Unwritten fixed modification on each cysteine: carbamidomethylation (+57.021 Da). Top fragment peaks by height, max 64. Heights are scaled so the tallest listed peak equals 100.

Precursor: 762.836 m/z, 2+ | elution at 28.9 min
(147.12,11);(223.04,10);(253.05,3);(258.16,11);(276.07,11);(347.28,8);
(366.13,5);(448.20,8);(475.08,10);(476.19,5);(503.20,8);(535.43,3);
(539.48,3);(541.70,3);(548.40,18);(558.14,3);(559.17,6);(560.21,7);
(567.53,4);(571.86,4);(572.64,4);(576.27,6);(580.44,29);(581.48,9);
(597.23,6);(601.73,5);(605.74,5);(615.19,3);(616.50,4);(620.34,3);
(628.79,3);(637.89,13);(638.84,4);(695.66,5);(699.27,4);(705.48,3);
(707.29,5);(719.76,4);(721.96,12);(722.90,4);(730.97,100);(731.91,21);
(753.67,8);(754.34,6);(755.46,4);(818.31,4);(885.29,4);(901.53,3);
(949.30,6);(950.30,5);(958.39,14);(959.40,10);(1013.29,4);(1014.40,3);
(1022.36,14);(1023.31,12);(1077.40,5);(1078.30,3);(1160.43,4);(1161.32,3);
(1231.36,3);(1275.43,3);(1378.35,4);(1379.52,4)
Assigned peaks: 580.44 is y10^2+, 1022.36 is y9, 637.89 is y11^2+, 1023.31 is y9 13C, 276.07 is y2, 258.16 is y2-H2O, 147.12 is y1, 475.08 is a4 or b8^2+, 223.04 is a2, 753.67 is prec-H2O^2+, 448.20 is y4, 347.28 is y3, 503.20 is b4, 560.21 is b5, 559.17 is y5-NH3, 949.30 is b8, 576.27 is y5, 707.29 is b6, 1077.40 is b9, 366.13 is b3, 818.31 is y7, 1160.43 is b10-H2O, 1078.30 is b9 13C, 1161.32 is b10-H2O 13C
Candidate sequences:
#1 SYDHGM[Oxidation]LEQTAEK - firm, 99%
Molecular formula: C63H97N17O25S
Calculated monoisotopic mass: 1523.6562 Da
Explained intensity: 40%
Species: Filifactor alocis
Stretches of unproven order: S1-Y2, L7-E8

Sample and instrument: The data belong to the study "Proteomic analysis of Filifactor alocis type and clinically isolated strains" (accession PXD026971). The analysed material came from Filifactor alocis. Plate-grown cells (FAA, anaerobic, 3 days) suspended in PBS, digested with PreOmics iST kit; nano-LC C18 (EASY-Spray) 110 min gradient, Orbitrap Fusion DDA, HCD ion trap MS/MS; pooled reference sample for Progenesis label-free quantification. The sample: material: cells; medium: fastidious anaerobe agar; time: 3 days; extract: tryptic digest (PreOmics iST). The peptides result from digestion with trypsin. MS2 spectra: HCD, acquired on Orbitrap Fusion. Expect fragment mass errors of up to 0.5 m/z.